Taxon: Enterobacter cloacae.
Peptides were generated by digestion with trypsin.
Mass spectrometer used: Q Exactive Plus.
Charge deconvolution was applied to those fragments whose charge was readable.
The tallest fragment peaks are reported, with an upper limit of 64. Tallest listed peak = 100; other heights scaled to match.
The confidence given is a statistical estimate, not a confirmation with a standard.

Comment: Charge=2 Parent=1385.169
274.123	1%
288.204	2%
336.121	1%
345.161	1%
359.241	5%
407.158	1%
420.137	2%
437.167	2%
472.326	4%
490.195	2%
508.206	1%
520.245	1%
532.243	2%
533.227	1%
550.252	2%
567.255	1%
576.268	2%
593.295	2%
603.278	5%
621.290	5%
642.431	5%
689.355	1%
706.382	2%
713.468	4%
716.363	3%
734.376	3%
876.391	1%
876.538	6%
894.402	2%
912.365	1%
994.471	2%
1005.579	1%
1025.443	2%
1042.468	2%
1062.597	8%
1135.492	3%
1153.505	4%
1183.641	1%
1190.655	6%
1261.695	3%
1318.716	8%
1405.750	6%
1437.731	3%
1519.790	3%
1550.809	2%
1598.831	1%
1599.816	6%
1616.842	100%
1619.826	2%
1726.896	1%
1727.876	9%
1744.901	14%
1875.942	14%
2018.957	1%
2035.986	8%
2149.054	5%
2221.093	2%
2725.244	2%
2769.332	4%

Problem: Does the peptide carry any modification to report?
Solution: Yes. To be listed: carbamidomethylation on C8.

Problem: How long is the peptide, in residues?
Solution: 26 residues.

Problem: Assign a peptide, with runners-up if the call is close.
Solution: LTGYDALC[Carbamidomethyl]MQPNSGAQGEYAGLLAIR (prob. 99%)

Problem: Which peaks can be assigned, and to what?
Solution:
- int(LC[Carbamidomethyl]), 274.12
- y2, 288.20
- int(GYD), 336.12
- int(ALC[Carbamidomethyl]), 345.16
- y3, 359.24
- int(GYDA), 407.16
- int(C[Carbamidomethyl]MQ), 420.14
- int(TGYD), 437.17
- y4, 472.33
- b5-H2O, 532.24
- b5, 550.25
- a6, 593.30
- b6-H2O, 603.28
- b6, 621.29
- y6, 642.43
- a7, 706.38
- y7, 713.47
- b7-H2O, 716.36
- b7, 734.38
- b8-H2O, 876.39
- y8, 876.54
- b8, 894.40
- y9, 1005.58
- b9, 1025.44
- y10, 1062.60
- b10-H2O, 1135.49
- b10, 1153.51
- y11, 1190.66
- y12, 1261.70
- y13, 1318.72
- y14, 1405.75
- y15, 1519.79
- y16-H2O, 1598.83
- y16-NH3, 1599.82
- y16, 1616.84
- y17-H2O, 1726.90
- y17-NH3, 1727.88
- y17, 1744.90
- y18, 1875.94
- y19-NH3, 2018.96
- y19, 2035.99
- y20, 2149.05
- precursor, 2769.33

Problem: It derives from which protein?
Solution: Glycine dehydrogenase (decarboxylating) (gcvP, A0A2T4XXP2), residues 559 to 584.

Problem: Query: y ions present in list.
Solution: y2, y3, y4, y6, y7, y8, y9, y10, y11, y12, y13, y14, y15, y16, y17, y18, y19 and y20.